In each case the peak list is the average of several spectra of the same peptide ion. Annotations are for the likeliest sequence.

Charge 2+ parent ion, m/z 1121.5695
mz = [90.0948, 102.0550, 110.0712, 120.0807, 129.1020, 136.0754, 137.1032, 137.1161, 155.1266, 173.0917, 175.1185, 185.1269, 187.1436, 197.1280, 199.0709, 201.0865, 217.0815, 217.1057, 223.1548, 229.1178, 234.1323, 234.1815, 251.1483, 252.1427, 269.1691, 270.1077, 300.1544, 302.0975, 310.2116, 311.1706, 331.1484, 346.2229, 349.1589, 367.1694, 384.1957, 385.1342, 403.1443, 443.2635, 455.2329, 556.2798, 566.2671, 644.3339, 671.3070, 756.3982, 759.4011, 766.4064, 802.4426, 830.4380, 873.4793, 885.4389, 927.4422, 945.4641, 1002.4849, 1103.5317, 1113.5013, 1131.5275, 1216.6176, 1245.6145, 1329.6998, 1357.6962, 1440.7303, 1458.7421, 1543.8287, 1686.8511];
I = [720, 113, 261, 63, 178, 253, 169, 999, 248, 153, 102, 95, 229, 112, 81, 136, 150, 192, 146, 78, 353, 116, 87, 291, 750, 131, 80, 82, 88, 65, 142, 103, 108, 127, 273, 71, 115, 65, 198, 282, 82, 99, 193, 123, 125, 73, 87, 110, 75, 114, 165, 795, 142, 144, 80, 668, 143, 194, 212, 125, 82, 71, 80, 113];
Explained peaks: 155.1266 (y1 +K[Label:13C(6)15N(2)]); 269.1691 (y2 +N); 384.1957 (y3 +D); 455.2329 (y4 +A); 556.2798 (y5 +T); 671.3070 (y6 +D); 885.4389 (y8 +TI); 443.2635 (b3 +R[Label:13C(6)15N(4)]LY); 759.4011 (b6 +TTN); 830.4380 (b7 +A); 945.4641 (b8 +D); 1002.4849 (b9 +G); 1131.5275 (b10 +E); 566.2671 (b10(2+)); 1357.6962 (b12 +LI); 1458.7421 (b13 +T); 1686.8511 (b15 +ID); 137.1161 (y1-18); 252.1427 (y2-17); 367.1694 (y3-17); 1440.7303 (b13-18); 802.4426 (a7); 1103.5317 (a10); 1329.6998 (a12); 173.0917 (int TA); 199.0709 (int DT-18); 217.0815 (int DT); 229.1178 (int ID); 300.1544 (int GEL); 302.0975 (int DGE); 403.1443 (int DTAD); 102.0550 (imm. E); 136.0754 (imm. Y)
Possible identities:
* R[Label:13C(6)15N(4)]LYTTNADGELITIDTADNK[Label:13C(6)15N(2)] 0.99
Mods: a heavy SILAC label on R1 and a heavy SILAC label on K20 | Chemical formula: C82[13C]12H154N20[15N]6O36 | Matched intensity: 61% | Source protein: Uncharacterized protein YncE (yncE, P76116) | Protein positions: 198-217 | Organism: Escherichia coli

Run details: The sample is from Escherichia coli. Fragmentation: HCD.